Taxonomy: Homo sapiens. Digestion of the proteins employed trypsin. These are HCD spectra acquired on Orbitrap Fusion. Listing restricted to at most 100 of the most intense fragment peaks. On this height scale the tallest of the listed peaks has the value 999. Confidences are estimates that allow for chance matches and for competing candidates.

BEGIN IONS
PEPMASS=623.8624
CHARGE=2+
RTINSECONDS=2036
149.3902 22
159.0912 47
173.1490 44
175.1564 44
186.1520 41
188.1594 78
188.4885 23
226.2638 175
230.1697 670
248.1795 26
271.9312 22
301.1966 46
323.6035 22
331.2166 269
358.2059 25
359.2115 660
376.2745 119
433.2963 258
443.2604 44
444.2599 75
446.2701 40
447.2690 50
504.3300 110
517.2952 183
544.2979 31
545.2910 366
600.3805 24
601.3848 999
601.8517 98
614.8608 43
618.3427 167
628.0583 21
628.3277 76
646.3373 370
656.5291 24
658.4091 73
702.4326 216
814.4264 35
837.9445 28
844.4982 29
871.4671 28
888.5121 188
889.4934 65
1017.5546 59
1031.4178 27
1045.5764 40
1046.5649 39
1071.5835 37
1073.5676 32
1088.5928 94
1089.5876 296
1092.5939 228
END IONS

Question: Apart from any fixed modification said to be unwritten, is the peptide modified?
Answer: Yes. Modification entry: a TMT 6/10/11-plex tag on the N-terminus and a TMT 6/10/11-plex tag on K7.

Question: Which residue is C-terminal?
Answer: The residue is lysine (K).

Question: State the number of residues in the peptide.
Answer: Residue count: 7.

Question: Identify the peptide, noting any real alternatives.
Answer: [+229.1629]-EWTPAGK[+229.1629] (prob. 0.99)

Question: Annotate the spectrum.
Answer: 601.38 y4, 230.17 tag ion, 359.21 b1, 646.34 b3, 545.29 b2, 331.22 a1, 433.30 y2, 702.43 y5, 888.51 y6, 517.30 a2, 618.34 a3, 376.27 y1, 504.33 y3, 628.33 b3-H2O, 159.09 Imm-W, 301.20 y4²⁺, 614.86 parent-H2O²⁺, 814.43 b5

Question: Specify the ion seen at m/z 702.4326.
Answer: The signal at m/z 702.4326 corresponds to y5, namely the last 5 residues (TPAGK), charge 1+.

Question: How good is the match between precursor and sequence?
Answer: The computed m/z is 623.8634; the error is therefore -1.7 ppm.

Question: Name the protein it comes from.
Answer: AP-3 complex subunit beta-1 (AP3B1, O00203), residues 659 to 665.

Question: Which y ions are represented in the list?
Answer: y1, y2, y3, y4, y5 and y6.